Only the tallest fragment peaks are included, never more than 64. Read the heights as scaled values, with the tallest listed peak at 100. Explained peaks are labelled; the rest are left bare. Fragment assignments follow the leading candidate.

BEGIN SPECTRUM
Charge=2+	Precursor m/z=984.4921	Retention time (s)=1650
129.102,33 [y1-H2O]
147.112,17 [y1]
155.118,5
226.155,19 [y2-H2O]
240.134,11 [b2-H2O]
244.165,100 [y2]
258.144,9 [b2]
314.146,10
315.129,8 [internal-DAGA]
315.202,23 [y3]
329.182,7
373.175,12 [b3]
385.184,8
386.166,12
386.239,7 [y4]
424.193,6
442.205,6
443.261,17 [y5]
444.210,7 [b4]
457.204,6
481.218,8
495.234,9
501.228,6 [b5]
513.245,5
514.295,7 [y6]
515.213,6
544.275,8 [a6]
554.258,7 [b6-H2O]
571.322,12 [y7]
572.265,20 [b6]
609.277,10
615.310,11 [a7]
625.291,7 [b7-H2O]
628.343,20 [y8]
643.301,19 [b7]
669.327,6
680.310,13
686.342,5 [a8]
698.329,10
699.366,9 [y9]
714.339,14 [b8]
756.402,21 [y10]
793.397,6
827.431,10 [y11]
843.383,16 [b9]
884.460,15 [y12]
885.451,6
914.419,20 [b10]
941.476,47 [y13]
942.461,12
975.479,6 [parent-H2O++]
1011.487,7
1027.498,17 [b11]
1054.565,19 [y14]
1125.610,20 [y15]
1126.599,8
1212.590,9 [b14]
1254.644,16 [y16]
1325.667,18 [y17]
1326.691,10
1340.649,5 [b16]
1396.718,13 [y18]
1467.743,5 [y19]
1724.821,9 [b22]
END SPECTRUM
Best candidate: KEDAGAAAEALGGAGAGGAGAAPK
Confidence in the match: 99%
Mods: none; Theoretical neutral mass: 1966.9708 Da; Precursor mass error: -0.6 ppm; Share of listed intensity explained: 79%; Observed mass: 1966.970 Da; Order not fixed by the main ion series: K1-E2

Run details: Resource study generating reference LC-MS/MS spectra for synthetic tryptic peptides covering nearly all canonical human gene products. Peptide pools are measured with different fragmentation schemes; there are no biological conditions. Sample conditions: run type: standard. Fragmented by HCD. Sample: chemically synthesised peptides.